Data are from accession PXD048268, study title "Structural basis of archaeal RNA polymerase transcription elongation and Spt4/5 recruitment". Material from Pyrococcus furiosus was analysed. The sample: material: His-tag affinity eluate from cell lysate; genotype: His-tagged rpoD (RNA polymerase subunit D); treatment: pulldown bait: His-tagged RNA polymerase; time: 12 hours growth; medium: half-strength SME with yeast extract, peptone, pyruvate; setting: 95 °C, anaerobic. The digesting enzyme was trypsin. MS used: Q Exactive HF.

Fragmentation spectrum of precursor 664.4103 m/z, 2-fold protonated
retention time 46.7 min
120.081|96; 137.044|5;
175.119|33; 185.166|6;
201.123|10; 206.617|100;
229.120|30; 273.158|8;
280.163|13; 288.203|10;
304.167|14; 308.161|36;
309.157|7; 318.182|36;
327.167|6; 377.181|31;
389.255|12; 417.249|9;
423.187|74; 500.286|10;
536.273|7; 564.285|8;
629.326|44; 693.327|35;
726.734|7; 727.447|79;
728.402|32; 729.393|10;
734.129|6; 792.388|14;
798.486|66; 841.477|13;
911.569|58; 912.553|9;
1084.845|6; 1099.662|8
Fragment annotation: y1 +R (175.119), y2 +I (288.203), y6 (727.447), y7 +A (798.486), y8 +I (911.569), b3 +LGF (318.182), b4 +V (417.249), a4 (389.255), internal GFV (304.167), internal PTQ-H2O (309.157), internal PTQ (327.167), imm(F) (120.081)
Interpretation: LGFVIAPTQIIR [near certain, 99%]
Modifications: none; Monoisotopic mass: 1326.8024 Da; Mass error: +2.8 ppm; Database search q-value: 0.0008; Protein: Aminotransferase (PF0522, Q8U3E6); Organism: Pyrococcus furiosus; Neutral mass: 1326.806 Da; Order taken from the database: L1-F3, P7-I10